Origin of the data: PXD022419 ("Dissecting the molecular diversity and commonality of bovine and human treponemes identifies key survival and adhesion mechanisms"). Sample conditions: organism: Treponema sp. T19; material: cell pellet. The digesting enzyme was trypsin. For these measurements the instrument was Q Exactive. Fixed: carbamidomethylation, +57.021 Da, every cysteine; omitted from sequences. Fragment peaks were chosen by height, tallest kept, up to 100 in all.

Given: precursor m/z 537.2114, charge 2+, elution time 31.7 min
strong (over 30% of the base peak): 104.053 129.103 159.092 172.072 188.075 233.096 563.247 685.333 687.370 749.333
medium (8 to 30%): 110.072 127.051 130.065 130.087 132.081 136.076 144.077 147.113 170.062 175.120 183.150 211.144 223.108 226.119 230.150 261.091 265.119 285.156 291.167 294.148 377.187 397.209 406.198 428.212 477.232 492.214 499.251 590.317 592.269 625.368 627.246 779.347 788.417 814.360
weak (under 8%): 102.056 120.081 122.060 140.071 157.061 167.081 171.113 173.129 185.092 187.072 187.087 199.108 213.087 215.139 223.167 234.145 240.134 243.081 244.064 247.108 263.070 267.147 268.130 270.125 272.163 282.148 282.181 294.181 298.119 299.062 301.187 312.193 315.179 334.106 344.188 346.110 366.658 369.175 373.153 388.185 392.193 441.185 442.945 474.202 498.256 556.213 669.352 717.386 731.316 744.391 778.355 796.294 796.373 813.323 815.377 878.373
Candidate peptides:
#1 MEWADM[+15.9949]M[+15.9949]K | almost certain
Chemical formula: C44H68N10O15S3
Mass error: +5.1 ppm
Bond coverage: 6 of 7
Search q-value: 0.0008
Residues whose order the peaks leave open: M1-E2
Peaks accounted for: 102.06 = Imm-E, 104.05 = Imm-M, 129.10 = y1-H2O, 130.09 = y1-NH3, 147.11 = y1, 159.09 = Imm-W, 230.15 = y2-CH4SO, 233.10 = a2, 243.08 = b2-H2O, 261.09 = b2, 294.15 = y2, 334.11 = int ADM[+15.9949], 373.15 = int WAD, 377.19 = y3-CH4SO, 441.19 = y3, 492.21 = y4-CH4SO, 556.21 = y4, 563.25 = y5-CH4SO, 627.25 = y5, 749.33 = y6-CH4SO, 796.29 = y6-NH3, 813.32 = y6, 878.37 = y7-CH4SO